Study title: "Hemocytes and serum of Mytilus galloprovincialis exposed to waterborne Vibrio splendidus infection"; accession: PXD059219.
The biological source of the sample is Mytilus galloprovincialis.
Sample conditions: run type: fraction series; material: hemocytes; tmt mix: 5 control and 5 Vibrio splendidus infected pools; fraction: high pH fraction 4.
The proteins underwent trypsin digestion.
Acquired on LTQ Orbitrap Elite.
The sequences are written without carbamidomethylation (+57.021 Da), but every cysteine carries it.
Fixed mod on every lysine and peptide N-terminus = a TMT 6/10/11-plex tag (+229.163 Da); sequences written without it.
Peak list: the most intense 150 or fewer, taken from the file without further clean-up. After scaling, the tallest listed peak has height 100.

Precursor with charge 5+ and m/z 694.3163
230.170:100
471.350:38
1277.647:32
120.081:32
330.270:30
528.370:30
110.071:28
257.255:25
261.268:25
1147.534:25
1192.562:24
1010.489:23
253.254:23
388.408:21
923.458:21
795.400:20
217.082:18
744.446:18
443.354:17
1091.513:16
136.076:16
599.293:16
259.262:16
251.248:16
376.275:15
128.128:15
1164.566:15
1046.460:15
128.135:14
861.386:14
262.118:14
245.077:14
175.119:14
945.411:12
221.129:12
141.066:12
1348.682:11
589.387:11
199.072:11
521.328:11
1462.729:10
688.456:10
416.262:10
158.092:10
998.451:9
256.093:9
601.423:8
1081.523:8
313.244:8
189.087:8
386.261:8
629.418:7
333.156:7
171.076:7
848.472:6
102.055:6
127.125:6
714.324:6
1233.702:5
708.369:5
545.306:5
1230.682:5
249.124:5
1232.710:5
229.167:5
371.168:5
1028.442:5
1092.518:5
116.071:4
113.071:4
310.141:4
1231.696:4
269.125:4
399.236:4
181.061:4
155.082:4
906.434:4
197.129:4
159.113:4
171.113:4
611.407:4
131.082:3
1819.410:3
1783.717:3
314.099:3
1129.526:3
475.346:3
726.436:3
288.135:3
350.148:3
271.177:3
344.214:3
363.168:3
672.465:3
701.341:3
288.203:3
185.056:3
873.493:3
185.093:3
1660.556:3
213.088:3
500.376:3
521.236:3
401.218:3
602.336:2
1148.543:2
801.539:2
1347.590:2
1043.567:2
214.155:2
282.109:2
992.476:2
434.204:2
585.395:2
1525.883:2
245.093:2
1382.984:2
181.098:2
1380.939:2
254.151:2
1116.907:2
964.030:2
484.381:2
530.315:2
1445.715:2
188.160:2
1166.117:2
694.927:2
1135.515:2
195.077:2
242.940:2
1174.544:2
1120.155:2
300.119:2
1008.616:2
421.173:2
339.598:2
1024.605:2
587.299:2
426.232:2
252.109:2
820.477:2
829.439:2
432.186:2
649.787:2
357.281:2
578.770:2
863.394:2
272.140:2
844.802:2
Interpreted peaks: y(1) = 175.119, y(5) = 599.293, y(6) = 714.324, y(7) = 861.386, y(8) = 998.451, y(9) = 1135.515, y(11) = 1347.590, b(1) = 344.214, b(3) = 587.299, b(4) = 701.341, b(6) = 945.411, b(7) = 1046.460, y(1)-NH3 = 158.092, b(7)-H2O = 1028.442, imm(E) = 102.055, imm(H) = 110.071, imm(F) = 120.081, imm(Y) = 136.076, cleaved tag = 230.170, reporter ion = 127.125, reporter ion = 128.128, reporter ion = 128.135
Putative IDs:
- NQDNEDTHNINSVTPPDPDHHFDGYFGR, probability 0.90
Mods: only the fixed ones | Formula: C146[13C]4H212N43[15N]O52 | Theoretical neutral mass: 3466.5402 Da | Precursor mass error: +1.4 ppm | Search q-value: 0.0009 | Protein: Nacre apextrin-like protein 1 (A0A0K0PV08) | Organism: Mytilus galloprovincialis | Neutral mass: 3466.545 Da